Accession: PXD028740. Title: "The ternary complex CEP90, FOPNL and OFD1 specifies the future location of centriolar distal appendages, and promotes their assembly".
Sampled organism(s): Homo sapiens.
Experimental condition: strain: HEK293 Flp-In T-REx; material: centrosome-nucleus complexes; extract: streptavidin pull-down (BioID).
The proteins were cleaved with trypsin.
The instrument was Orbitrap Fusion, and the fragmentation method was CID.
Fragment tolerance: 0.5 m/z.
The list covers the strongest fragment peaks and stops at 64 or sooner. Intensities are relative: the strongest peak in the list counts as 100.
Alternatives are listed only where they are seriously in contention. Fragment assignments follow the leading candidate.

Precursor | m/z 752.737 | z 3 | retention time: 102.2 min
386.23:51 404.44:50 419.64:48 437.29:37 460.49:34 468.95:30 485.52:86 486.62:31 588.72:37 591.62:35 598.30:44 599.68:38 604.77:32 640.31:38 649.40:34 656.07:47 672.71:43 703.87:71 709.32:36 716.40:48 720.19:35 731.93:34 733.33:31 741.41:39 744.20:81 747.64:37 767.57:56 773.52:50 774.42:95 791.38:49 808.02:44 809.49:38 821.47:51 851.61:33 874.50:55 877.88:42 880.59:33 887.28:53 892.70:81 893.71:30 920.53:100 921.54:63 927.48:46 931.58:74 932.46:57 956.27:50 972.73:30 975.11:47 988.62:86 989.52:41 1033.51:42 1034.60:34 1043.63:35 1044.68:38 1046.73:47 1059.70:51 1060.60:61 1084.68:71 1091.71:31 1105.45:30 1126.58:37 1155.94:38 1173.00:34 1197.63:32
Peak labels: 386.23 (b4); 598.30 (b6); 599.68 (b11++); 716.40 (y6); 773.52 (y7); 874.50 (y8); 988.62 (y9); 989.52 (y9 isotope); 1059.70 (y10); 1084.68 (b10); 1197.63 (b11)
Peptide candidates:
1. TGVQVLTQEQLANTGAQAWIK - 99%
Monoisotopic mass: 2255.1910 Da
Intensity explained: 19%
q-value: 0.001
Taxon: Homo sapiens
Neutral mass: 2255.189 Da
Order not shown by the fragments: T1-Q4, V5-L6, T7-Q10, A16-K21